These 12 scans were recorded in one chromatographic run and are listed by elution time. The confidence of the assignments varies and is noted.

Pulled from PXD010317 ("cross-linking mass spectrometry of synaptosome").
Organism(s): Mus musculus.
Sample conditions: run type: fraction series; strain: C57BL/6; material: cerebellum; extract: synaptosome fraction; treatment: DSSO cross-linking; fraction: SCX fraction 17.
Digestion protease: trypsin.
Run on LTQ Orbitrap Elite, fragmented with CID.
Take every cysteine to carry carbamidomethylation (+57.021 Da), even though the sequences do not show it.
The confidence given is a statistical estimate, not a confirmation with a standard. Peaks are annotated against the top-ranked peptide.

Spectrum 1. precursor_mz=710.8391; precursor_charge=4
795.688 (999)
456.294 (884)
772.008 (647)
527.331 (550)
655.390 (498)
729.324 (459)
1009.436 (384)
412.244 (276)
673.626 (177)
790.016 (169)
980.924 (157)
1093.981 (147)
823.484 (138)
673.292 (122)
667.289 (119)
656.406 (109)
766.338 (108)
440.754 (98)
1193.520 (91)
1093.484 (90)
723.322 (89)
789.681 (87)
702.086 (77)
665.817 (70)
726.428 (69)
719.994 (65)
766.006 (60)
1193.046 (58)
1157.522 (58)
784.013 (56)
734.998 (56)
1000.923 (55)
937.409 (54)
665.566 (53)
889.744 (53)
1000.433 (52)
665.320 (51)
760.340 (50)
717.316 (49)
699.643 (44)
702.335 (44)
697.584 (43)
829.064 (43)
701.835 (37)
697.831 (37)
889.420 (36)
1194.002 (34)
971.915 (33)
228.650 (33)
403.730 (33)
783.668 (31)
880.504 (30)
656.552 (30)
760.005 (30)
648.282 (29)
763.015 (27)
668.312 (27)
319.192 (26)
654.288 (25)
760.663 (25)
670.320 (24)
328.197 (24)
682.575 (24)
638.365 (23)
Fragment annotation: 456.294 -> y4, 228.650 -> y4^2, 527.331 -> y5, 655.390 -> y6, 328.197 -> y6^2, 726.428 -> y7, 823.484 -> y8, 412.244 -> y8^2, 880.504 -> y9, 440.754 -> y9^2, 829.064 -> y27^3, 937.409 -> b22^2, 980.924 -> b23^2, 654.288 -> b23^3, 1009.436 -> b24^2, 673.292 -> b24^3, 1093.484 -> b26^2, 729.324 -> b26^3, 772.008 -> b27^3, 795.688 -> b28^3, 889.420 -> b31^3, 638.365 -> y6-NH3, 403.730 -> y8-NH3^2, 971.915 -> b23-H2O^2, 1000.433 -> b24-H2O^2, 673.626 -> b24^3 13C, 1093.981 -> b26^2 13C
Possible peptides:
1) GGGPSPTSGAPSPSHHSSSGGSSGPAQAPALR	high
Protein's organism: Mus musculus
Order taken from the database: G1-S5, P6-S22, P29-L31

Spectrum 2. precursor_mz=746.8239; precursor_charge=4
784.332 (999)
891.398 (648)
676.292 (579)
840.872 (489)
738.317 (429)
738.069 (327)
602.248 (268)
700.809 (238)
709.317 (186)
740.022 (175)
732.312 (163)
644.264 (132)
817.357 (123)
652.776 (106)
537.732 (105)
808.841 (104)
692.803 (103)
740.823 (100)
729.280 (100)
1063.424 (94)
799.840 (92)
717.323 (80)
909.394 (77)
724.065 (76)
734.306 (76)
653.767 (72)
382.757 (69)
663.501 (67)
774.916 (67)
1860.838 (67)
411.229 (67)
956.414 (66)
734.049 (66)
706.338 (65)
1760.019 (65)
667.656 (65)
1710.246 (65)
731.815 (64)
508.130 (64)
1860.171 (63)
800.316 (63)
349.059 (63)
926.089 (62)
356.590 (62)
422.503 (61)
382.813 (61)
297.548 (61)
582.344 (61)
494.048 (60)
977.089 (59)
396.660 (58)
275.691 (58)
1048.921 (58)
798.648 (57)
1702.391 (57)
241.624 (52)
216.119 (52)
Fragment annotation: 676.292 -> y12^2, 740.823 -> y13^2, 784.332 -> y14^2, 840.872 -> y15^2, 891.398 -> y16^2, 717.323 -> b6, 537.732 -> b9^2, 602.248 -> b10^2, 652.776 -> b11^2, 709.317 -> b12^2, 817.357 -> b14^2, 731.815 -> y13-H2O^2, 732.312 -> y13-NH3^2, 644.264 -> b11-NH3^2, 700.809 -> b12-NH3^2, 808.841 -> b14-NH3^2
Possible peptides:
1) MKVENDENNETLSEPGESSKEENCSK	high
Protein's organism: Mus musculus
Order taken from the database: M1-D6, E7-N9, P15-K26

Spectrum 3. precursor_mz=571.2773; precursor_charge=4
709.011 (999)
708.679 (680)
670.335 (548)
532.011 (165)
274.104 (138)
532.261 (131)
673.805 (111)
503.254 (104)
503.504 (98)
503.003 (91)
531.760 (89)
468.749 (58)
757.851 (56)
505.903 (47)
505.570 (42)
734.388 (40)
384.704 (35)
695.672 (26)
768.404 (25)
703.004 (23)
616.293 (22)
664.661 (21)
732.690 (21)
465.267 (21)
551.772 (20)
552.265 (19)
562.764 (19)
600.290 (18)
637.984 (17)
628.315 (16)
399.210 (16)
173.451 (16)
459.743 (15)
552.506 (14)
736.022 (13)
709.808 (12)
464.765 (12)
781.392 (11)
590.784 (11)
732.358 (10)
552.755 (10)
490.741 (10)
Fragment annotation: 551.772 -> y10^2, 616.293 -> y11^2, 673.805 -> y12^2, 757.851 -> y14^2, 505.570 -> y14^3, 600.290 -> y16^3, 637.984 -> y17^3, 670.335 -> y18^3, 503.003 -> y18^4, 708.679 -> y19^3, 531.760 -> y19^4, 732.358 -> y20^3, 274.104 -> b3, 768.404 -> b7, 384.704 -> b7^2, 468.749 -> b9^2, 590.784 -> b11^2, 459.743 -> b9-H2O^2, 503.254 -> y18^4 13C, 503.504 -> y18^4 13C2, 505.903 -> y14^3 13C, 532.011 -> y19^4 13C, 532.261 -> y19^4 13C2, 709.011 -> y19^3 13C, 732.690 -> y20^3 13C
Possible peptides:
1) SADPIRQPADEGRACPDAVEK	high
Protein's organism: Mus musculus
Order taken from the database: R6-Q7, P8-A9, G12-K21

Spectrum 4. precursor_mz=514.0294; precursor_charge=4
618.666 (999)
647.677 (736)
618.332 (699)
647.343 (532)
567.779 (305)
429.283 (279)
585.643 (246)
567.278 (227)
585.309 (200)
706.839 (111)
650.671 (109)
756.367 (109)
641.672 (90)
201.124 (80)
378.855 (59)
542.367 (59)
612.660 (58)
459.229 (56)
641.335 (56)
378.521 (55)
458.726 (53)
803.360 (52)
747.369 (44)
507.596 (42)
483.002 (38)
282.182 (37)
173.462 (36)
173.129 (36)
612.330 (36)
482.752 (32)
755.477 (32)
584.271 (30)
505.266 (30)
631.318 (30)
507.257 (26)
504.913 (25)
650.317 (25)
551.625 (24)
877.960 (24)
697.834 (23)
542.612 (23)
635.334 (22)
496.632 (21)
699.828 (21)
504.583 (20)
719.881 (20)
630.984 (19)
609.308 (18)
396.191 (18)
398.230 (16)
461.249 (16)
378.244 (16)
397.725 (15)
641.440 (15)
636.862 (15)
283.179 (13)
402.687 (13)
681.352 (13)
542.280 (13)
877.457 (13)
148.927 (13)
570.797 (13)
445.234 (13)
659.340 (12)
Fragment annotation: 429.283 -> y4, 542.367 -> y5, 641.440 -> y6, 755.477 -> y7, 378.244 -> y7^2, 636.862 -> y12^2, 551.625 -> y15^3, 877.457 -> y16^2, 585.309 -> y16^3, 618.332 -> y17^3, 647.343 -> y18^3, 201.124 -> b2, 706.839 -> b13^2, 756.367 -> b14^2, 282.182 -> b3-H2O, 584.271 -> b11-H2O^2, 697.834 -> b13-H2O^2, 747.369 -> b14-H2O^2, 173.129 -> a2, 283.179 -> internal PGK, 585.643 -> y16^3 13C, 618.666 -> y17^3 13C, 647.677 -> y18^3 13C, 877.960 -> y16^2 13C
Possible peptides:
1) ISVTNEHSESTLNVLPGKK	very high
Protein's organism: Mus musculus
Order taken from the database: N5-H7, S8-L12, P16-K19

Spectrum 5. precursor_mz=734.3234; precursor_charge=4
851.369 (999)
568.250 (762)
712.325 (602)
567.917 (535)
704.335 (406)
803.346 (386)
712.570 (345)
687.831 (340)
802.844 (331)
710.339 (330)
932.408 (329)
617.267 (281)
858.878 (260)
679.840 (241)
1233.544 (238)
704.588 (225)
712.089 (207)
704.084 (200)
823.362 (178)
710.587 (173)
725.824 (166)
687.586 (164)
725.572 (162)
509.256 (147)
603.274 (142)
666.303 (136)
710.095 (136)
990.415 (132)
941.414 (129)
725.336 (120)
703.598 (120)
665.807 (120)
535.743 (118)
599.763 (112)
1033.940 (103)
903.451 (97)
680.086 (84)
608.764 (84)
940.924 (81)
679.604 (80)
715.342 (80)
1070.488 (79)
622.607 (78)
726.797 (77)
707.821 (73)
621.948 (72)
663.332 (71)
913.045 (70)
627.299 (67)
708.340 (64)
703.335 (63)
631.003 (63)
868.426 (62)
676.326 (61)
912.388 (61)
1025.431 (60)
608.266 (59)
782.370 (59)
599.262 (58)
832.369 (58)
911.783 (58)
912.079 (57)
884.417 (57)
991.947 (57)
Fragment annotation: 802.844 -> y14^2, 851.369 -> y15^2, 567.917 -> y15^3, 990.415 -> y17^2, 1033.940 -> y18^2, 868.426 -> b8, 1070.488 -> b10, 535.743 -> b10^2, 1233.544 -> b11, 617.267 -> b11^2, 665.807 -> b12^2, 608.266 -> b11-H2O^2, 608.764 -> b11-NH3^2, 1025.431 -> b19-H2O^2, 568.250 -> y15^3 13C, 666.303 -> b12^2 13C, 803.346 -> y14^2 13C
Possible peptides:
1) LSTEHSNVSDYPPADGYAYSSSMYHR	low

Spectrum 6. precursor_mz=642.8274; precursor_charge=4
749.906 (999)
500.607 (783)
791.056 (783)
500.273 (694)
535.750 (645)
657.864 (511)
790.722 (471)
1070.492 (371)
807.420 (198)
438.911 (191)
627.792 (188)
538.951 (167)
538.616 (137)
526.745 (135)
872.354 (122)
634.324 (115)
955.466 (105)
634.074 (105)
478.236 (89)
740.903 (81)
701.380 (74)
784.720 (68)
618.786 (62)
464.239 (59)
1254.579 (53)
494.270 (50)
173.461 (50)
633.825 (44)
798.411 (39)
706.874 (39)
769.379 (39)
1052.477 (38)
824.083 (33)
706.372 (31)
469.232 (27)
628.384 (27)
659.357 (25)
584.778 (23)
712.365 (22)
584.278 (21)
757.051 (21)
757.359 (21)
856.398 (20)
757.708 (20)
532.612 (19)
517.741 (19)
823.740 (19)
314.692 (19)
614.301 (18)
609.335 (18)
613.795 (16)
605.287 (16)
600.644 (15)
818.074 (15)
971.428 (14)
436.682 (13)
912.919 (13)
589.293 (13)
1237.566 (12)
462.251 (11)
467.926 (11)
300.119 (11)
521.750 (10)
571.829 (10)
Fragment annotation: 628.384 -> y5, 314.692 -> y5^2, 609.335 -> y11^2, 657.864 -> y12^2, 438.911 -> y12^3, 701.380 -> y13^2, 467.926 -> y13^3, 749.906 -> y14^2, 500.273 -> y14^3, 807.420 -> y15^2, 538.616 -> y15^3, 600.644 -> y16^3, 790.722 -> y22^3, 823.740 -> y23^3, 712.365 -> b7, 769.379 -> b8, 955.466 -> b9, 478.236 -> b9^2, 1070.492 -> b10, 535.750 -> b10^2, 584.278 -> b11^2, 1254.579 -> b12, 627.792 -> b12^2, 740.903 -> y14-H2O^2, 798.411 -> y15-H2O^2, 469.232 -> b9-H2O^2, 1052.477 -> b10-H2O, 526.745 -> b10-H2O^2, 618.786 -> b12-H2O^2, 912.919 -> b18-NH3^2, 300.119 -> internal DPS, 500.607 -> y14^3 13C, 538.951 -> y15^3 13C, 584.778 -> b11^2 13C, 791.056 -> y22^3 13C
Possible peptides:
1) VVTTHSSGWDPSPGASFQVPEVRK	high
Protein's organism: Mus musculus
Order taken from the database: T3-S7, G14-V19, P20-K24

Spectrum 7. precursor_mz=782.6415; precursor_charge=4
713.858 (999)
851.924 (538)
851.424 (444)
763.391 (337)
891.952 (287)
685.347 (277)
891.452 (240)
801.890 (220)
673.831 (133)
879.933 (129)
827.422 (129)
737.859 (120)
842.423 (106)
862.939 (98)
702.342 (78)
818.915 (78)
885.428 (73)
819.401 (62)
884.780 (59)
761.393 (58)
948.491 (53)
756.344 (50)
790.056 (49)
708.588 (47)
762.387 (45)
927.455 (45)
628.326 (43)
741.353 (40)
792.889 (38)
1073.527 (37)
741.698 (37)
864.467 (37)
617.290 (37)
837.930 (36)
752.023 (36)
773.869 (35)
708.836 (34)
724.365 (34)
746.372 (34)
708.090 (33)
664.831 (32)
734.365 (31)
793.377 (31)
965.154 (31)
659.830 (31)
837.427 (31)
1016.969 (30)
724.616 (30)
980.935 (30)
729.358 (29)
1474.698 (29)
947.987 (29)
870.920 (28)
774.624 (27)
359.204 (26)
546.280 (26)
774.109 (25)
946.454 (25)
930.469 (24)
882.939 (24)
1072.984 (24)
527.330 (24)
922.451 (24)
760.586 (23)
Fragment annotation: 359.204 -> y3, 864.467 -> y8, 685.347 -> y13^2, 713.858 -> y14^2, 763.391 -> y15^2, 827.422 -> y16^2, 862.939 -> y17^2, 891.452 -> y18^2, 947.987 -> y19^2, 927.455 -> y27^3, 965.154 -> y28^3, 761.393 -> b6, 617.290 -> b11^2, 673.831 -> b12^2, 702.342 -> b13^2, 1474.698 -> b14, 737.859 -> b14^2, 801.890 -> b15^2, 851.424 -> b16^2, 879.933 -> b17^2, 546.280 -> y11-H2O^2, 818.915 -> y16-NH3^2, 882.939 -> y18-NH3^2, 664.831 -> b12-H2O^2, 792.889 -> b15-H2O^2, 793.377 -> b15-NH3^2, 842.423 -> b16-H2O^2, 870.920 -> b17-H2O^2, 851.924 -> b16^2 13C, 891.952 -> y18^2 13C, 948.491 -> y19^2 13C
Possible peptides:
1) FSLQERPAGSCLGAQVGPYSTGPASHISPR	high
Protein's organism: Mus musculus
Order taken from the database: F1-S2, Q4-R6, P7-C11, P18-G22, P23-I27, S28-R30

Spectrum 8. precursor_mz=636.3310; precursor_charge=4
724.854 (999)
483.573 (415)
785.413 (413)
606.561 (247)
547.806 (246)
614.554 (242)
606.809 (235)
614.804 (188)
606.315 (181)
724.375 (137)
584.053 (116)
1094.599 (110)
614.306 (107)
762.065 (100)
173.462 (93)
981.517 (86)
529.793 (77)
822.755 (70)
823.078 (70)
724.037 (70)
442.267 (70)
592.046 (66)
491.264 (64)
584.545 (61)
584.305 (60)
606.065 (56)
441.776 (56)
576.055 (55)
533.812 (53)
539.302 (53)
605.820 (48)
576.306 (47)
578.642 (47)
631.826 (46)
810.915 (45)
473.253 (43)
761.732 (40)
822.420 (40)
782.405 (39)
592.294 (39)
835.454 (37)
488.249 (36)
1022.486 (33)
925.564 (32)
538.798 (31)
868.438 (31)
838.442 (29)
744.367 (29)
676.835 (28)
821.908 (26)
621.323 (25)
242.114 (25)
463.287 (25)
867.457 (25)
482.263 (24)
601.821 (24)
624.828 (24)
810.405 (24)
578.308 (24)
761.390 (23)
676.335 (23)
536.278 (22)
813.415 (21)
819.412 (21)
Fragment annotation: 676.335 -> y12^2, 724.854 -> y13^2, 483.573 -> y13^3, 724.037 -> y19^3, 761.732 -> y20^3, 785.413 -> y21^3, 868.438 -> b8, 981.517 -> b9, 491.264 -> b9^2, 1094.599 -> b10, 547.806 -> b10^2, 242.114 -> b3-H2O, 482.263 -> b9-H2O^2, 538.798 -> b10-H2O^2, 631.826 -> precursor-H2O^4, 676.835 -> y12^2 13C, 724.375 -> y19^3 13C, 762.065 -> y20^3 13C
Possible peptides:
1) STAIVHMQLIPGSSSKWEEVQSK	high
Protein's organism: Mus musculus
Order taken from the database: S1-T2, V5-Q8, G12-K23

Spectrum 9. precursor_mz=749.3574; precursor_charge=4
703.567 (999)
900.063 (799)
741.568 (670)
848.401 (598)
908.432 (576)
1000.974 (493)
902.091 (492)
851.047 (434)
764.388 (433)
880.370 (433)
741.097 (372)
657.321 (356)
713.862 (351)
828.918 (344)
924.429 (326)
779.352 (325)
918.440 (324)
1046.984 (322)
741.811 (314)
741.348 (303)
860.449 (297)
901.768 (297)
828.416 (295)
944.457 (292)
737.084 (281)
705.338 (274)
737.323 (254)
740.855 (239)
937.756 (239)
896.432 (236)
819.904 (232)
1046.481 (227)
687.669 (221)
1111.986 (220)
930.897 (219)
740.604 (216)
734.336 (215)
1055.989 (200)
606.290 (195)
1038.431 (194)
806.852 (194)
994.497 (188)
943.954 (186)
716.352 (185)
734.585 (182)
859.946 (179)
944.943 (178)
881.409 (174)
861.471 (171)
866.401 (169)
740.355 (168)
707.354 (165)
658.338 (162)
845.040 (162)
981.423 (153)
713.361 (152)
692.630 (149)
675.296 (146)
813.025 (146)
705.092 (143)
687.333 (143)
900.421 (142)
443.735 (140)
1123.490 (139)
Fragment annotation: 848.401 -> y8, 657.321 -> y12^2, 713.862 -> y13^2, 764.388 -> y14^2, 828.416 -> y15^2, 908.432 -> y16^2, 943.954 -> y17^2, 1000.974 -> y18^2, 705.338 -> y19^3, 901.768 -> y24^3, 944.457 -> y25^3, 734.336 -> b6, 881.409 -> b7, 994.497 -> b8, 716.352 -> b18^3, 819.904 -> y15-NH3^2, 828.918 -> y15^2 13C
Possible peptides:
1) YKPSEEFLNACQTLSQHLPETGDTTK	high
Protein's organism: Mus musculus
Order taken from the database: P3-E6, S15-L18, P19-K26

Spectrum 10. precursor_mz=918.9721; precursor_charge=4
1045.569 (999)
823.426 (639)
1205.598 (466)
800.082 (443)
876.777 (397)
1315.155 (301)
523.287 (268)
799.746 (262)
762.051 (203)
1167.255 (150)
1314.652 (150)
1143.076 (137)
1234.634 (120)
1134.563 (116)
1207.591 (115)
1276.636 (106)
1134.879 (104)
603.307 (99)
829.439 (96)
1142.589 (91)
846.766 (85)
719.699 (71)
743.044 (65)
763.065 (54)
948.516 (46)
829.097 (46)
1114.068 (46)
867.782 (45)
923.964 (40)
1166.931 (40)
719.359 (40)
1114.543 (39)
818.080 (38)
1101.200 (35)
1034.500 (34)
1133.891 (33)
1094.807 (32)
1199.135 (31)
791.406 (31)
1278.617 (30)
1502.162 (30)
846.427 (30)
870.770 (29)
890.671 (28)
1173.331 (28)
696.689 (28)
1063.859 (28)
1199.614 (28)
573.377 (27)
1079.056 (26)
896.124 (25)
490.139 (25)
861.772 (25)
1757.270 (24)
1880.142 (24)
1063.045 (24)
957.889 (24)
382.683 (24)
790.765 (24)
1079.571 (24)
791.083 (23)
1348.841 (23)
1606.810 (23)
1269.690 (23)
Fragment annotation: 573.377 -> y5, 948.516 -> y8, 1045.569 -> y9, 523.287 -> y9^2, 1205.598 -> y10, 603.307 -> y10^2, 1276.636 -> y11, 719.359 -> b23^3, 1114.068 -> b24^2, 743.044 -> b24^3, 1142.589 -> b25^2, 762.051 -> b25^3, 799.746 -> b26^3, 1234.634 -> b27^2, 823.426 -> b27^3, 1314.652 -> b28^2, 876.777 -> b28^3, 1133.891 -> b35^3, 1166.931 -> b36^3, 1143.076 -> y22-H2O^2, 1606.810 -> y32-H2O^2, 1034.500 -> b22-NH3^2, 719.699 -> b23^3 13C, 800.082 -> b26^3 13C, 1167.255 -> b36^3 13C, 1315.155 -> b28^2 13C
Possible peptides:
1) RGASAAGPGPTPRPPPCAFPAAAAGLACPPDYSLVVR	high
Order taken from the database: R1-A23, P30-Y32, S33-V35

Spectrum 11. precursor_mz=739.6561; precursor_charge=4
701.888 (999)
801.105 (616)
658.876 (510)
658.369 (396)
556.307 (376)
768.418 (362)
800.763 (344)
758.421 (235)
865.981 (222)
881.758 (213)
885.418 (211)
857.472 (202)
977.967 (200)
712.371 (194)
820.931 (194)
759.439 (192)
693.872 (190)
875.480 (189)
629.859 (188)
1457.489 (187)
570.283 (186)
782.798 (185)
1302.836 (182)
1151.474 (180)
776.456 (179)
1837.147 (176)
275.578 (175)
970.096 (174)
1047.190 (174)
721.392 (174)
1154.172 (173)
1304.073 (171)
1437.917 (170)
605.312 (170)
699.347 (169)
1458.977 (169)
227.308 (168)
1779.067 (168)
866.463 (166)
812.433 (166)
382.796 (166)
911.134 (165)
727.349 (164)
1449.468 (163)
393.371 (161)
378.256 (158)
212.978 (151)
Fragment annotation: 629.859 -> y11^2, 658.369 -> y12^2, 701.888 -> y13^2, 758.421 -> y14^2, 865.981 -> y16^2, 768.418 -> y21^3, 800.763 -> y22^3, 556.307 -> b5, 857.472 -> y16-NH3^2, 658.876 -> y12^2 13C, 801.105 -> y22^3 13C
Possible peptides:
1) LLSQNPPSQIFQSLSGNGRPLQPLAHR	high
Order taken from the database: L1-N5, P7-F11, Q12-S13, N17-R27

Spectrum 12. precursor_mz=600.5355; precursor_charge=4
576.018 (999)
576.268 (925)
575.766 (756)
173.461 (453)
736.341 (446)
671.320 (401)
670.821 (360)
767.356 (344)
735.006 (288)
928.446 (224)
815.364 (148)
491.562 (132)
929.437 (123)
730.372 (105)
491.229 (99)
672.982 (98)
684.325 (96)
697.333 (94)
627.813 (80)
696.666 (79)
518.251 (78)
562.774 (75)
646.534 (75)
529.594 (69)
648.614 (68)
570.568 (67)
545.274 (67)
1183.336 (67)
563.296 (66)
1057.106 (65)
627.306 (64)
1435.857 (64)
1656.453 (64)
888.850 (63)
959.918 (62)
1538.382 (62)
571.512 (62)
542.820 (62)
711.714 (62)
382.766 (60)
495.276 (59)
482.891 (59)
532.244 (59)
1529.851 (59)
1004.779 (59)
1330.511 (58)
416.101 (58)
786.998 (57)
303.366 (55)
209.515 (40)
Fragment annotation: 627.306 -> y10^2, 670.821 -> y11^2, 736.341 -> y12^2, 491.229 -> y12^3, 672.982 -> y17^3, 696.666 -> y18^3, 735.006 -> y19^3, 767.356 -> y20^3, 575.766 -> y20^4, 684.325 -> b7, 815.364 -> b8, 928.446 -> b9, 491.562 -> y12^3 13C, 576.018 -> y20^4 13C, 576.268 -> y20^4 13C2, 627.813 -> y10^2 13C, 671.320 -> y11^2 13C
Possible peptides:
1) VPDAVSDMLMSEFHHAETVQR	very high
Protein's organism: Mus musculus
Order taken from the database: V5-D7, E12-R21